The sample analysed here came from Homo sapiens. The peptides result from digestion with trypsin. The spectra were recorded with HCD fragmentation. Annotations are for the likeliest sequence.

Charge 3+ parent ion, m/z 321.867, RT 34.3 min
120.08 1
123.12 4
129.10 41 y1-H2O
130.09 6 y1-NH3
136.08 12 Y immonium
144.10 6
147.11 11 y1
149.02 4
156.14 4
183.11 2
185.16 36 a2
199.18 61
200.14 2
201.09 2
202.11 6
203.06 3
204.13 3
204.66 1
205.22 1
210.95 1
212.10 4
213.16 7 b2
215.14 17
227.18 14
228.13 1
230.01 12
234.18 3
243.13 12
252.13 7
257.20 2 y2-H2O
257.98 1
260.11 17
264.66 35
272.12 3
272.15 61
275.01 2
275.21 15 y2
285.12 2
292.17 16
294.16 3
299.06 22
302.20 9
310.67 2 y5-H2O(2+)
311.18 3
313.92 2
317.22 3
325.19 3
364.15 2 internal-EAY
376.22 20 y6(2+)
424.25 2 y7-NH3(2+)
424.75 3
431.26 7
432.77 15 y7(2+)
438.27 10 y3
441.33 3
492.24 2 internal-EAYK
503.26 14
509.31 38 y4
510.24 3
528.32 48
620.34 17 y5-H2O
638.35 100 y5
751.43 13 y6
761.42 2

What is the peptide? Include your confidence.
VLIEAYKK (0.99)

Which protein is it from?
E3 ubiquitin-protein ligase UBR2 (UBR2, Q8IWV8), residues 561 to 568.